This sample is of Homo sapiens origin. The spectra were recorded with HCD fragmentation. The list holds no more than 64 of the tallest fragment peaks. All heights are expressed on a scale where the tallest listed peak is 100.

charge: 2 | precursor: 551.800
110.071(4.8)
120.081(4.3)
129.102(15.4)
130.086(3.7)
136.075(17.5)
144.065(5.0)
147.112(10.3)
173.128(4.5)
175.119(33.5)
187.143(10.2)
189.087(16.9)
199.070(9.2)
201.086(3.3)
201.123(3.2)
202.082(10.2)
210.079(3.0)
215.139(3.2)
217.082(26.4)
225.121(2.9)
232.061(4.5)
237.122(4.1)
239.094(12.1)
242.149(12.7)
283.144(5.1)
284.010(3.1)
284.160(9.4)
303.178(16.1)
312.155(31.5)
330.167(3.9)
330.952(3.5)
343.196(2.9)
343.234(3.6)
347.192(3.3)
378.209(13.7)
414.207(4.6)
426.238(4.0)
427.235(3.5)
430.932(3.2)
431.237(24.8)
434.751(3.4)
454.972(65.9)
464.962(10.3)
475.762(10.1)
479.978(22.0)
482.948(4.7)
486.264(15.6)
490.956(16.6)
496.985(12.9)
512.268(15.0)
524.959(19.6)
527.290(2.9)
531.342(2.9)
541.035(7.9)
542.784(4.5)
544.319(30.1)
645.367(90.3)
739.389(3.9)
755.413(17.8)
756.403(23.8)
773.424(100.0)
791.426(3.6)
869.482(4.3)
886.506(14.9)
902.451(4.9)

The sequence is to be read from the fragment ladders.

Neutral precursor mass: 1101.585 Da, from m/z 551.800 at charge 2+.

Stepping through the y ions from the C-terminus, beginning from water plus a proton (19.018):
y1 175.119: +156.101 = R
y2 303.178: +128.059 = Q
y3 431.237: +128.059 = Q
y4 544.319: +113.082 = L/I
y5 645.367: +101.048 = T
y6 773.424: +128.057 = Q
y7 886.506: +113.082 = L/I
Whole peptide (MH+) minus the last y ion: 216.09 = a mass that would fit D + T, or E + S

b-ion ladder, read starting at the N-terminus, from a single proton (1.007):
b2 217.082: +216.075 = a mass that would fit D + T, or E + S
b3 330.167: +113.085 = L/I

These singly charged ions give only part of the sequence: {216.075}LQTLQQR. Mass does not tell L from I, so L stands for either.

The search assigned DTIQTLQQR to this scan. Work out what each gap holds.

The gap of 216.075 is DT, calculated 216.075.
The whole peptide comes to 1101.578 Da, against 1101.585 measured.

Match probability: 90%
Annotation: 773.424 [y(6)] | 645.367 [y(5)] | 175.119 [y(1)] | 312.155 [b(3)-H2O] | 544.319 [y(4)] | 217.082 [b(2)] | 431.237 [y(3)] | 756.403 [y(6)-NH3] | 755.413 [y(6)-H2O] | 189.087 [a(2)] | 303.178 [y(2)] | 886.506 [y(7)] | 378.209 [y(6)-H2O(2+)] | 242.149 [internal IQ] | 187.143 [internal TI-CO] | 199.070 [b(2)-H2O] | 414.207 [y(3)-NH3] | 542.784 [precursor-H2O(2+)] | 869.482 [y(7)-NH3] | 330.167 [b(3)] | 434.751 [y(7)-H2O(2+)] | 215.139 [internal TI] | 343.196 [internal TIQ] | 527.290 [y(4)-NH3]